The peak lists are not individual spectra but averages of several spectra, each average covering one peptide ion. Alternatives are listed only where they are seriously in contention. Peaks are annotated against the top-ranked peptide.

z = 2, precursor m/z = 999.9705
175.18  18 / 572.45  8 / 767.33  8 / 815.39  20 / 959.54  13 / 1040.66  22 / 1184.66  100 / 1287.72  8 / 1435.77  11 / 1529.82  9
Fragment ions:
y1 175.18
y8 1040.66
y10 1184.66
y12 1435.77
b7 815.39
b9 959.54
b12 1287.72
Peptide call: LDFTSNHGSSQLTC[Carbamidomethyl]IYR [very likely]
PTMs: carbamidomethylation on C14; Matched intensity: 89%; Backbone bonds with an ion: 5 of 16

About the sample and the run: The biological material was derived from Zea mays. Fragmentation | HCD. The fragment scans are low resolution (about ±0.5 m/z).